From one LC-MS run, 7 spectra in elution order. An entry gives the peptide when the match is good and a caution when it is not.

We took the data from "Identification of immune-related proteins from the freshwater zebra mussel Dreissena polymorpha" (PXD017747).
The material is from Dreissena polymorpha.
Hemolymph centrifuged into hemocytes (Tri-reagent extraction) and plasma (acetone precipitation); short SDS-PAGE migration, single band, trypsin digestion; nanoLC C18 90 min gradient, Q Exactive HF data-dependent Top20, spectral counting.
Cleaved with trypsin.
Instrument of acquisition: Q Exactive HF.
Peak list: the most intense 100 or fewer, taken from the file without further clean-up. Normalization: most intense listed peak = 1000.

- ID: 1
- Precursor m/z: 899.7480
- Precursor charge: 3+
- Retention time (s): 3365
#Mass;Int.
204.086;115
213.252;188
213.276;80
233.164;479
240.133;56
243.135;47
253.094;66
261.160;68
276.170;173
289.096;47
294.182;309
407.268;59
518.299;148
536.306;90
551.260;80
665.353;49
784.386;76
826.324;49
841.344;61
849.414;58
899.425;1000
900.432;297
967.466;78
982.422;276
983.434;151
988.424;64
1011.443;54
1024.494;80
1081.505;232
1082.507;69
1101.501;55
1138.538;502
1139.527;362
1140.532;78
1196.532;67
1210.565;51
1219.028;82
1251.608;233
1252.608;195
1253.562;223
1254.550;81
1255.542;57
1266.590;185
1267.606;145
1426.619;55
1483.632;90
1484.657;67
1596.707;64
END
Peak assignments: no ion series assigned
ID: none found

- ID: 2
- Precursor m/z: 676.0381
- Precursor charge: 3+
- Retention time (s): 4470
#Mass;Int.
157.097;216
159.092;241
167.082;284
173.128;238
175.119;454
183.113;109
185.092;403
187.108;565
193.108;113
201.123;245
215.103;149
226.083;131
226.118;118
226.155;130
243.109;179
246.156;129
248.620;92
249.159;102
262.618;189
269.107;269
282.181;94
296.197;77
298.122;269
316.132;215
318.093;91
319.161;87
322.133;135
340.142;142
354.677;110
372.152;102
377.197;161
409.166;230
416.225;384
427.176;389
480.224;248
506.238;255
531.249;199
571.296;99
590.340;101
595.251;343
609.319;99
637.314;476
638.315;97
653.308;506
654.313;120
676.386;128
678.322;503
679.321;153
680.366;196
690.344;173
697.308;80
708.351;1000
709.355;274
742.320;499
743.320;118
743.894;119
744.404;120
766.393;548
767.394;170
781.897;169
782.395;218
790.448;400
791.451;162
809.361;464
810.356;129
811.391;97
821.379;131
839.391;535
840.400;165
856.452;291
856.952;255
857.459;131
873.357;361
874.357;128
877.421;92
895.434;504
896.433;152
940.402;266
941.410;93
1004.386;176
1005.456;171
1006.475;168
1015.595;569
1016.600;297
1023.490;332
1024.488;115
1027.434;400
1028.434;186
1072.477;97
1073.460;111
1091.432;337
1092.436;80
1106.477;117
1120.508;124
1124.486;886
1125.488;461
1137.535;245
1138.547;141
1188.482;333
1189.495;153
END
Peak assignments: y1 175.119, y6 790.448, y8 1015.595, y12^2 743.894, y14^2 856.452, b2 201.123, b2-H2O 183.113, b3-H2O 296.197, b11-H2O^2 609.319, a2 173.128, imm W 159.092, y6 iso1 791.451, y14^2 iso1 856.952, y14^2 iso2 857.459, y8 iso1 1016.600
ID: ISIPQGNNWPKPLEYIR as its M+1 isotope
ID confidence: 90%
Theoretical neutral mass: 2024.0843 Da

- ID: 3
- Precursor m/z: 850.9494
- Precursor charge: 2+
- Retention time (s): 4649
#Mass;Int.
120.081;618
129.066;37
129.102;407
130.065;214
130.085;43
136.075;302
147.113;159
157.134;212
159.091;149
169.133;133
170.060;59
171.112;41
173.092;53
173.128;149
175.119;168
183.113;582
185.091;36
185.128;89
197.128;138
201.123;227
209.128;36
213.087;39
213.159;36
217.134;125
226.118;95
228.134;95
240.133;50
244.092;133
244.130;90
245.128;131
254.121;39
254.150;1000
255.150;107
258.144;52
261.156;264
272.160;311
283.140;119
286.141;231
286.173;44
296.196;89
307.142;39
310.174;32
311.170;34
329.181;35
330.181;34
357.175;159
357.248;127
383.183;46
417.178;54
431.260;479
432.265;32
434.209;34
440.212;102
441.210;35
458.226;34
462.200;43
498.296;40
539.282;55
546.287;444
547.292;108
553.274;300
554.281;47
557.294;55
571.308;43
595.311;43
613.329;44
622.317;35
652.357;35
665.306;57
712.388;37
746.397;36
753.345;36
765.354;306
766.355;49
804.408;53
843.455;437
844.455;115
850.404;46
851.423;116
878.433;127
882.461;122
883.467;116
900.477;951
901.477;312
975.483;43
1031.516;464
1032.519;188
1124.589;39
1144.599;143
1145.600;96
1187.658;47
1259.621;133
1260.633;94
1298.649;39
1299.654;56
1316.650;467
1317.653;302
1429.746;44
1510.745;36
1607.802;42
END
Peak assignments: y1 147.113, y2 261.156, y4 431.260, y5 546.287, y7 746.397, y8 843.455, y9 900.477, y10 1031.516, y11 1144.599, y12 1259.621, y13 1316.650, b2 201.123, b3 272.160, b6 557.294, y1-H2O 129.102, y1-NH3 130.085, y2-NH3 244.130, y9-H2O 882.461, y13-H2O 1298.649, b2-H2O 183.113, b3-H2O 254.150, b6-H2O 539.282, a2 173.128, internal-AI-CO 157.134, internal-IG 171.112, internal-TA 173.092, internal-PS 185.091, internal-AI 185.128, internal-LN 228.134, internal-IGD 286.141, internal-AIGD 357.175, internal-GDLM 417.178, b3-H2O iso1 255.150, y4 iso1 432.265, y5 iso1 547.292, y8 iso1 844.455, y9-H2O iso1 883.467, y9 iso1 901.477, y10 iso1 1032.519, y11 iso1 1145.600, y12 iso1 1260.633, y13-H2O iso1 1299.654, y13 iso1 1317.653
ID: VTAIGDLMGPSIN[Deamidated]GLNK
ID confidence: 99%
Theoretical neutral mass: 1699.8815 Da

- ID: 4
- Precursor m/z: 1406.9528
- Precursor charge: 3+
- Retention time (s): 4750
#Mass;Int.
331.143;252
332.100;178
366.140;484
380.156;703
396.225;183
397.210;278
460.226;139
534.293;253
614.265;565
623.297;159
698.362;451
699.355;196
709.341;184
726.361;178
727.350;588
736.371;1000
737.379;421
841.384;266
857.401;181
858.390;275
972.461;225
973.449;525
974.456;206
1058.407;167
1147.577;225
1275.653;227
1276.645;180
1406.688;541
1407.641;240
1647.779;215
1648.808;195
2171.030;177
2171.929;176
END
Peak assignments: b4 460.226, b5 623.297, b6 736.371, b10 1147.577, b11 1275.653, b15 1647.779, internal-C[Carbamidomethyl]GI 331.143, internal-PLAN 396.225, internal-KEYL 534.293, b6 iso1 737.379, b11 iso1 1276.645
ID: AMKEYLPSNLQSEGVC[Carbamidomethyl]TSC[Carbamidomethyl]PNC[Carbamidomethyl]C[Carbamidomethyl]SAANTVPLANC[Carbamidomethyl]GIM[Oxidation]P as its M+1 isotope
ID confidence: 45%

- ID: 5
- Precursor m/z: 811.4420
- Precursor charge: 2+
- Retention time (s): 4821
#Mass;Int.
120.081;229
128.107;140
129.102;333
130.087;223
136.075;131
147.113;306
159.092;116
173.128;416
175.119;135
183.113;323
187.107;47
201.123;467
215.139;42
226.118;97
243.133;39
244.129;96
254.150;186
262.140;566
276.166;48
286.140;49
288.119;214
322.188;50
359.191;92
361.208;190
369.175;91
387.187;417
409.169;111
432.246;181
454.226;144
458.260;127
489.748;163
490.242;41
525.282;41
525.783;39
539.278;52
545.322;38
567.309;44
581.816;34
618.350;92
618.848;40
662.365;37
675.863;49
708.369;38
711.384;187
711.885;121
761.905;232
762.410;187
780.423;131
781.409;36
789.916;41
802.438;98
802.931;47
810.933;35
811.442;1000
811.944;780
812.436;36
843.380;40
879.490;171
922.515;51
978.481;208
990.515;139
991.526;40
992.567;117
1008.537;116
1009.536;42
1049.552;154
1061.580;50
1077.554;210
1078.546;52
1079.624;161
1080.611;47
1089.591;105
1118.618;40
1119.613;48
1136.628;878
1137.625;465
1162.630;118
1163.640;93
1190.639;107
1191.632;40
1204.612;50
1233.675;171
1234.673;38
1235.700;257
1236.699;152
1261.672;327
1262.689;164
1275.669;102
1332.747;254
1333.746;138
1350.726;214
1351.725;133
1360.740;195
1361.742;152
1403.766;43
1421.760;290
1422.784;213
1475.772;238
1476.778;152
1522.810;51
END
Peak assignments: no ion series assigned
ID: unknown

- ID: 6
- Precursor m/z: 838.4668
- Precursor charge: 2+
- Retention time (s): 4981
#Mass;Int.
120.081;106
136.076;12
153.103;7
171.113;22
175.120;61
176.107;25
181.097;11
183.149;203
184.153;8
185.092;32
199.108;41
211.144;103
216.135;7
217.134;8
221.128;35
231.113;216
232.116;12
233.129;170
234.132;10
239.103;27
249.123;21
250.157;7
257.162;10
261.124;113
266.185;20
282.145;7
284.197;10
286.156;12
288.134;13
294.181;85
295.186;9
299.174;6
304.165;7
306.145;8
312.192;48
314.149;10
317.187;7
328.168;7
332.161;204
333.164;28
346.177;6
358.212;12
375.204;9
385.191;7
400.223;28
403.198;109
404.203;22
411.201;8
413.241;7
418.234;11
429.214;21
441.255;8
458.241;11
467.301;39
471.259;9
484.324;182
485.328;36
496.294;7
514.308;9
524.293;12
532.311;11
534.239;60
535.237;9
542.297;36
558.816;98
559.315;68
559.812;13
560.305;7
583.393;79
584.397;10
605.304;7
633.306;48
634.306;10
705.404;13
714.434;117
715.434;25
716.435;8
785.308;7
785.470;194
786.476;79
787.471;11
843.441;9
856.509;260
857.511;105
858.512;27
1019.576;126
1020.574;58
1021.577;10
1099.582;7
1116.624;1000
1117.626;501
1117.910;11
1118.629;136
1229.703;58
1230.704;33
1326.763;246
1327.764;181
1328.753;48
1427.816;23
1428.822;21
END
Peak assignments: y4 484.324, y5 583.393, y6 714.434, y7 785.470, y8 856.509, y9 1019.576, y10 1116.624, y10^2 558.816, y11 1229.703, y12 1326.763, y13 1427.816, b2 249.123, b5 560.305, y4-NH3 467.301, y13-H2O^2 705.404, b2-H2O 231.113, b3-H2O 332.161, b4-H2O 429.214, b5-H2O 542.297, a2 221.128, a5 532.311, internal-TP-CO 171.113, internal-TP-H2O 181.097, internal-PL-CO 183.149, internal-TP 199.108, internal-PL 211.144, internal-PY-CO 233.129, internal-PY 261.124, internal-TPL-H2O 294.181, internal-YAA 306.145, internal-TPL 312.192, internal-MVP 328.168, internal-PYAA 403.198, internal-TTPL 413.241, internal-PLPY 471.259, internal-PYAAM 534.239, internal-PYAAMV 633.306, imm F 120.081, imm Y 136.076, internal-PL-CO iso1 184.153, b2-H2O iso1 232.116, internal-PY-CO iso1 234.132, internal-TPL-H2O iso1 295.186, b3-H2O iso1 333.164, internal-PYAA iso1 404.203, y4 iso1 485.328, internal-PYAAM iso1 535.237, y10^2 iso1 559.315, y10^2 iso2 559.812, y5 iso1 584.397, internal-PYAAMV iso1 634.306, y6 iso1 715.434, y6 iso2 716.435, y7 iso1 786.476, y8 iso1 857.511, y8 iso2 858.512, y9 iso1 1020.574, y9 iso2 1021.577, y10 iso1 1117.626, y10 iso2 1118.629, y11 iso1 1230.704, y12 iso1 1327.764, y13 iso1 1428.822
ID: FTTPLPYAAMVPVVR[Methyl]
ID confidence: 25%

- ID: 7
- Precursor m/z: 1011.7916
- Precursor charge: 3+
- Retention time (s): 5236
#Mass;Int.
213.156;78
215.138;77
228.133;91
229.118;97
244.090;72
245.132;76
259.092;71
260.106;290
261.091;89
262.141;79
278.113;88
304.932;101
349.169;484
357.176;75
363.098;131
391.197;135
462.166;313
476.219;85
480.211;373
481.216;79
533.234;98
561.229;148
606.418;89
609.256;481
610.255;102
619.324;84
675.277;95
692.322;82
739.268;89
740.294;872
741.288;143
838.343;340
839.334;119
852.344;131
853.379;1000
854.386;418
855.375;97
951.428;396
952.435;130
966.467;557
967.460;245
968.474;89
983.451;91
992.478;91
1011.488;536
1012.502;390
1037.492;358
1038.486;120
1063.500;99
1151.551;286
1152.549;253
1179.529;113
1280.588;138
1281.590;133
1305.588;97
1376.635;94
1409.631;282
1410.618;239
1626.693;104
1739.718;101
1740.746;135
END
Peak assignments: y2 262.141, y3 349.169, y4 480.211, y5 609.256, y6 740.294, y7 853.379, y8 966.467, y9 1037.492, y10 1151.551, y11 1280.588, y12 1409.631, y15 1739.718, b2 260.106, b4 462.166, b5 561.229, b7 675.277, b8 838.343, b9 951.428, b11 1179.529, internal-IN 228.133, internal-VE 229.118, internal-IM 245.132, internal-EE 259.092, internal-ME 261.091, internal-GGY 278.113, internal-EIN 357.176, internal-C[Carbamidomethyl]SD 363.098, internal-GGYL 391.197, y4 iso1 481.216, y5 iso1 610.255, y7 iso1 854.386, b9 iso1 952.435, y10 iso1 1152.549, y11 iso1 1281.590
ID: VC[Carbamidomethyl]SDVGGYLVEINSEEENAIIMEMSDK as its M+2 isotope
ID confidence: 65%
Next best: VC[Carbamidomethyl]SDVGGYLVEIN[Deamidated]SEEENAIIMEMSDK as its M+1 isotope, probability 35%
Either deamidation, or the instrument picked a heavier isotope.